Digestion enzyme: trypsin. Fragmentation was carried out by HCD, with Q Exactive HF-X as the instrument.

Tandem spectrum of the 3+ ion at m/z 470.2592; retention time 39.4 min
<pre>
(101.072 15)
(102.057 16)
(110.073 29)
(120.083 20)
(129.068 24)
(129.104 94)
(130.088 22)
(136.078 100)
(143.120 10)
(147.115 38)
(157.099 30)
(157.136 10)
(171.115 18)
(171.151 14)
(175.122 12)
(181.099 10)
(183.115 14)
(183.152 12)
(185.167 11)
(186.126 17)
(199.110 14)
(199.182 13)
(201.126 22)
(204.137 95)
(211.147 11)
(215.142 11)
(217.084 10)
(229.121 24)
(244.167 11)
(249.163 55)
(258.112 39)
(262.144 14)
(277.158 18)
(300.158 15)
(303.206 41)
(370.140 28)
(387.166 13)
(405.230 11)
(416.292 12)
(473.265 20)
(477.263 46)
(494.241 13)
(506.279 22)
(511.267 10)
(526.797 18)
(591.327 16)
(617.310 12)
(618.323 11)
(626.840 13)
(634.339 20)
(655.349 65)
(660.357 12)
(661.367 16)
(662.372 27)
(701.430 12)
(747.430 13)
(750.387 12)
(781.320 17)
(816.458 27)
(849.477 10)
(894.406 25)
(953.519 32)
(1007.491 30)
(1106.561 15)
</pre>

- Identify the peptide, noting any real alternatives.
  VGAEVHDGDILVGK
Conf.: 99%

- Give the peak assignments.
  int. GA-CO at 101.072 | E immonium at 102.057 | H immonium at 110.073 | int. GA at 129.068 | a2 at 129.104 | y1-NH3 at 130.088 | y1 at 147.115 | b2 at 157.099 | y2-H2O at 186.126 | int. EV-CO at 201.126 | y2 at 204.137 | int. EV at 229.121 | int. GAE at 258.112 | int. AEV at 300.158 | y3 at 303.206 | y4 at 416.292 | y9++ at 477.263 | y10++ at 526.797 | y12-NH3++ at 618.323 | y12++ at 626.840 | y13++ at 655.349 | y7 at 701.430 | y8 at 816.458 | y9 at 953.519 | b11 at 1106.561

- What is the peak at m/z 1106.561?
  The peak at m/z 1106.561 is the ion b11, which here means the first 11 residues (VGAEVHDGDIL), charge 1+.

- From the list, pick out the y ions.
  y1, y2, y3, y4, y7, y8, y9, y10, y12 and y13.

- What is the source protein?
  DNA-directed RNA polymerase subunit beta (rpoB, A0AB35G0Y6, Leuconostoc gelidum), residues 830 to 843; the same sequence is also encoded elsewhere (other genes: 1).